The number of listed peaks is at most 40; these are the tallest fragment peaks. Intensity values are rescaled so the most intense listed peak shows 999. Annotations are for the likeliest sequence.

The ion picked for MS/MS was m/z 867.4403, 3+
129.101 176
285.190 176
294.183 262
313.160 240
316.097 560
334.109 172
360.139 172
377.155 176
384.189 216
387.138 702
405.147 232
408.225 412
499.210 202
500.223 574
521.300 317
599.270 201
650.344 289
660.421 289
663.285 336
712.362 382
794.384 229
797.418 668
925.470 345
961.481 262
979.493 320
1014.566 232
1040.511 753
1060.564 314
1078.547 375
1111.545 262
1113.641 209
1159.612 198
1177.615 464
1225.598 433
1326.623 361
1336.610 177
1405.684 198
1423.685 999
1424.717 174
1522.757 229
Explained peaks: 294.183: y2+ +FK; 408.225: y3+ +N; 521.300: y4+ +I; 650.344: y5+ +E; 797.418: y6+ +F; 925.470: y7+ +Q; 1040.511: y8+ +D; 1111.545: y9+ +A; 1225.598: y10+ +N; 1326.623: y11+ +T; 1423.685: y12+ +P; 1522.757: y13+ +V; 334.109: b3+ +EGM[Oxidation]; 405.147: b4+ +A; 794.384: b7+ +LYL; 979.493: b9+ +KG; 1078.547: b10+ +V; 1177.615: b11+ +V; 129.101: y1-H2O+; 1405.684: y12-H2O+; 316.097: b3-H2O+; 387.138: b4-H2O+; 500.223: b5-H2O+; 663.285: b6-H2O+; 961.481: b9-H2O+; 1014.566: b10-CH4SO+; 1060.564: b10-H2O+; 1159.612: b11-H2O+; 384.189: int. PTNA
Assignment: EGM[Oxidation]ALYLKGVVPTNADQFEINFK
Reliability: 0.99
Chemical formula: C118H182N28O36S; Calculated monoisotopic mass: 2599.2992 Da; Explained intensity: 82%; Cleavages seen: 16 of 22; Organism: Cyprinus carpio; Measured neutral mass: 2599.299 Da

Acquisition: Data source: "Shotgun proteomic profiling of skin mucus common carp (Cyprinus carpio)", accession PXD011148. Sample from Cyprinus carpio. The sample: material: skin mucus; treatment: non-exposed control; group: non-exposed control. Digestion enzyme: trypsin. Instrument = TripleTOF 5600.